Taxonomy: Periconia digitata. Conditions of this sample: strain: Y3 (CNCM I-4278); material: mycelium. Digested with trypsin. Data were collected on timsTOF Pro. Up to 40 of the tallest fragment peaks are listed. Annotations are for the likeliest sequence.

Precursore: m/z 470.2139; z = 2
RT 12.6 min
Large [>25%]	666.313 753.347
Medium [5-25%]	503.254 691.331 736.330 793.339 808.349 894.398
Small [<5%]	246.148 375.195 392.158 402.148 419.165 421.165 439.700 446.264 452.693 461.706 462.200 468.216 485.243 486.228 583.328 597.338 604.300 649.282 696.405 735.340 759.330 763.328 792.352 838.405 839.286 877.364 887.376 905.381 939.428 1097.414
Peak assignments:
y(3) +EAR 375.195
y(4) +Q 503.254
y(5) +Y 666.313
y(6) +S 753.347
y(4)-H2O 485.243
y(4)-NH3 486.228
y(5)-NH3 649.282
y(6)-H2O 735.340
y(6)-NH3 736.330
b(3)-H2O 419.165
p-NH3++ 461.706
p 939.428
Top candidate: WSYQEAR [0.99]
Molecular formula: C42H58N12O13
Intensity explained: 71%
Backbone bonds with an ion: 4 of 6
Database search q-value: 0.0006
Protein match: FAD-binding FR-type domain-containing protein (PDIGIT_LOCUS2282, A0A9W4U7T9)